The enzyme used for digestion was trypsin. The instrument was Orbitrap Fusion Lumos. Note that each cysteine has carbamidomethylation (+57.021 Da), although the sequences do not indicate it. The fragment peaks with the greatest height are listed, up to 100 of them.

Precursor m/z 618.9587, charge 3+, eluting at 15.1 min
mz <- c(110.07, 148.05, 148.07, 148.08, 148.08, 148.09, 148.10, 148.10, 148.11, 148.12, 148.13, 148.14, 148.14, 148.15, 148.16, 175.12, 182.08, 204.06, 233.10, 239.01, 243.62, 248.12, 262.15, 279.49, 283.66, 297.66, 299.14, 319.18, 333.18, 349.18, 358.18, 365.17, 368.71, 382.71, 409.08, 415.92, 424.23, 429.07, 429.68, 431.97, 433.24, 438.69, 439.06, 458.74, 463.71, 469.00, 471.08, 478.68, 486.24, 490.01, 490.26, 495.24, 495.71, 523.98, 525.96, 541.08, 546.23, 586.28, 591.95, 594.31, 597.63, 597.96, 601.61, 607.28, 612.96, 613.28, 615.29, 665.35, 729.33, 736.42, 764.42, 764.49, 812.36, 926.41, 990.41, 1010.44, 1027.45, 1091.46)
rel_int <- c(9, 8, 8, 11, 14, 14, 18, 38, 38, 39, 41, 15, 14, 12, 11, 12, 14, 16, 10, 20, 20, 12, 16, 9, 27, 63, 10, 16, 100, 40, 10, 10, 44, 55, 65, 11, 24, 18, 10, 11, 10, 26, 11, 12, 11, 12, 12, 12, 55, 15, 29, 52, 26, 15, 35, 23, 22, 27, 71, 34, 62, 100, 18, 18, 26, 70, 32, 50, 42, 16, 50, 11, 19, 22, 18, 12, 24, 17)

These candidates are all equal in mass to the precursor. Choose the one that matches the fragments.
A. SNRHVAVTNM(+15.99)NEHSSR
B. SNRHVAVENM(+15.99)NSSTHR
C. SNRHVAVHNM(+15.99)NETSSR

A, which is SNRHVAVTNM(+15.99)NEHSSR.

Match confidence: 99%
Fragment matches:
- H immonium, 110.07
- y1, 175.12
- y4^2, 243.62
- b4^2, 248.12
- y2, 262.15
- b5^2, 297.66
- y5-18^2, 299.14
- b6^2, 333.18
- y3, 349.18
- b3, 358.18
- y6^2, 365.17
- b7^2, 382.71
- b8-18^2, 424.23
- y7-18^2, 429.68
- b8^2, 433.24
- y7^2, 438.69
- y8-64^2, 463.71
- y4, 486.24
- b9^2, 490.26
- b4, 495.24
- y8^2, 495.71
- y9^2, 546.23
- b5, 594.31
- precursor-64^3, 597.63
- precursor-64^3 M+1, 597.96
- precursor-18^3, 612.96
- precursor-17^3, 613.28
- y5, 615.29
- b6, 665.35
- y6, 729.33
- a7, 736.42
- b7, 764.42
- y7-64, 812.36
- y8-64, 926.41
- y8, 990.41
- y9-64, 1027.45
- y9, 1091.46